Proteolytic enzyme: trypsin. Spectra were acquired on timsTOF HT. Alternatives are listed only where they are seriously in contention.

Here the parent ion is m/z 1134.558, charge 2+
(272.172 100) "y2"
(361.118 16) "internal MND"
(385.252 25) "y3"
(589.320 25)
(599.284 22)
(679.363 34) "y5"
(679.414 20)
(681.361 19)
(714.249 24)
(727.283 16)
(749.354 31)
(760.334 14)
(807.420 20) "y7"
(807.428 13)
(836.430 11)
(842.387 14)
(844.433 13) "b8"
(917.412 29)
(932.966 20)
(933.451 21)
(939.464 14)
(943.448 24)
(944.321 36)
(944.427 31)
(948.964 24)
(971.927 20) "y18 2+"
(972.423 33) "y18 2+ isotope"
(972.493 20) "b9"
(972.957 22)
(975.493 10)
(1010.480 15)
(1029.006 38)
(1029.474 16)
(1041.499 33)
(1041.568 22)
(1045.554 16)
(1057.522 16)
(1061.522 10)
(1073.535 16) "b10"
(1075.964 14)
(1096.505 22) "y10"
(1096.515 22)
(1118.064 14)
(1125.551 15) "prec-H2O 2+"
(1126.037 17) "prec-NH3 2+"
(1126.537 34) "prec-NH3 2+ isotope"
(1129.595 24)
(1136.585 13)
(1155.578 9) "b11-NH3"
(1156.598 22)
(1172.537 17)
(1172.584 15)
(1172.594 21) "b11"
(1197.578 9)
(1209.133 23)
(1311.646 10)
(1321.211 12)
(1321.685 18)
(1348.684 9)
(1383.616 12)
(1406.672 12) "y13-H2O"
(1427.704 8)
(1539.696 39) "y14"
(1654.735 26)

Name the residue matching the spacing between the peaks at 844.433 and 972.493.
The gap comes to 128.060. The residue that fits is glutamine (Q), residue mass 128.059.

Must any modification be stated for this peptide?
No, there is none to report.

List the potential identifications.
IVITGMNDQTVSSDGAYMIPR (confidence 99%)

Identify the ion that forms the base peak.
m/z 272.172 represents y2, namely the last 2 residues (PR), charge 1+.